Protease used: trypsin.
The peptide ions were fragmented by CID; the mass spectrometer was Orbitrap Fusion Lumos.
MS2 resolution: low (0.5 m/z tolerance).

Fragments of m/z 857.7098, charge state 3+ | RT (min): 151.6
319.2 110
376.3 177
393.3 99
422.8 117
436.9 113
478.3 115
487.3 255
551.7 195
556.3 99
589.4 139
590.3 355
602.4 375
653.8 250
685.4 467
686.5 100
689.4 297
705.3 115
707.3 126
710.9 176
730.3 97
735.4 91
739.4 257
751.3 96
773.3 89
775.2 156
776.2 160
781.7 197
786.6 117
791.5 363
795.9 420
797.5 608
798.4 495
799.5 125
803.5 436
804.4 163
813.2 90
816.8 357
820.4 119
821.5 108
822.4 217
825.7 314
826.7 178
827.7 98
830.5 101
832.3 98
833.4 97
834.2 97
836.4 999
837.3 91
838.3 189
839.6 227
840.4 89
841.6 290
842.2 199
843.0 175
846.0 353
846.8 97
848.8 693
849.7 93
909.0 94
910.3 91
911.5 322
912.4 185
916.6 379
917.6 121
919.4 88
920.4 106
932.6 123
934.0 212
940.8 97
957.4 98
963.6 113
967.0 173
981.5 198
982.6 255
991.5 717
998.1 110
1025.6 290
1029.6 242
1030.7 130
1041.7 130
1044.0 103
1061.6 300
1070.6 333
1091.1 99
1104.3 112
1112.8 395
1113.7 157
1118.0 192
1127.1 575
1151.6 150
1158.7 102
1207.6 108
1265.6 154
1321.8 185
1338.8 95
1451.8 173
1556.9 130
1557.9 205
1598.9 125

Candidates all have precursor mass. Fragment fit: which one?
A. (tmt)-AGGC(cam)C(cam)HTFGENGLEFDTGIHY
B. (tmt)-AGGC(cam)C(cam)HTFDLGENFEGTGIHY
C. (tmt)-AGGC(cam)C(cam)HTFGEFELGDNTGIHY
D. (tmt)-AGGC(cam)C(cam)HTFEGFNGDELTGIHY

It is A, (tmt)-AGGC(cam)C(cam)HTFGENGLEFDTGIHY. b and y ions with a match: 23 for A, 14 for B, 19 for C and 17 for D.

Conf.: 99%
Labelled peaks:
319.2 → y2
436.9 → b6++
487.3 → b7++
589.4 → b9++
590.3 → y5
653.8 → b10++
705.3 → y6
710.9 → b11++
735.4 → b5
739.4 → b12++
795.9 → b13++
797.5 → b20+++
919.4 → y16++
934.0 → b15++
981.5 → y8
982.6 → b16-H2O++
991.5 → b16++
1061.6 → b18-H2O++
1070.6 → b18++
1127.1 → b19++
1151.6 → y10
1265.6 → y11
1451.8 → y13
1598.9 → y14